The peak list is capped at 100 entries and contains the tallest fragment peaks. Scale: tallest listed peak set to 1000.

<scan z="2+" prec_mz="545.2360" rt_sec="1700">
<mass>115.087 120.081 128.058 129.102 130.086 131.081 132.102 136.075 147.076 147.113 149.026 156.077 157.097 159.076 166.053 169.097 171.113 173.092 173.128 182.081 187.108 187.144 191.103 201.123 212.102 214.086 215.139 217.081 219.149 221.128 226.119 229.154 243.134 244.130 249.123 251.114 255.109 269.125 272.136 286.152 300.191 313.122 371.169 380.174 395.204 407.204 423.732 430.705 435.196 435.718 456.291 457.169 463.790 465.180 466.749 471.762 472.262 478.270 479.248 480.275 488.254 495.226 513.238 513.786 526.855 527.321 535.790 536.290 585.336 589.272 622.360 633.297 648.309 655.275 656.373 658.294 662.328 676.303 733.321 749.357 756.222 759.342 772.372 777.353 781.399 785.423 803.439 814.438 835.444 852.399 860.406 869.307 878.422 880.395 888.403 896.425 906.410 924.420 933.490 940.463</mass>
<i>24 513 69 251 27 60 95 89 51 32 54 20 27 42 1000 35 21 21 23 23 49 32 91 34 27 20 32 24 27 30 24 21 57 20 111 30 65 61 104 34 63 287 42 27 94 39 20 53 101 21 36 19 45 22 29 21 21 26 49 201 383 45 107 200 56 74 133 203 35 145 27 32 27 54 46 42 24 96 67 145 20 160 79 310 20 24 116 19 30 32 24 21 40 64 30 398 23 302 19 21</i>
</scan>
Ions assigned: imm(F) 120.081; imm(Y) 136.075; y1 166.053; y2-CH4SO 249.123; b2-NH3 255.109; b2 272.136; y2 313.122; b7-H2O 2+ 380.174; a3 407.204; b3 435.196; parent-CH4SO 2+ 513.238; b5 589.272; a6 648.309; y6 655.275; b6-H2O 658.294; b6 676.303; a7 749.357; b7-H2O 759.342; b7 777.353; a8 896.425; b8-H2O 906.410; b8 924.420
ID: DRYPGSTFM(+15.99) 0.99
Modifications: oxidation on M9; Molecular formula: C47H68N12O16S; Calculated mass: 1088.4597 Da; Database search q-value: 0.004; Protein match: ATP-citrate synthase (ACLY, P53396); Organism: Homo sapiens; Order taken from the database: D1-R2, P4-G5

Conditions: The sample under study is from Homo sapiens. The sample: strain: LP-1; material: cell line MHC class I immunopeptides; extract: sequential acetonitrile elution (mix). Was there a digestion step? No, the peptides were measured without protease treatment. Instrument: Q Exactive (fragmentation by HCD).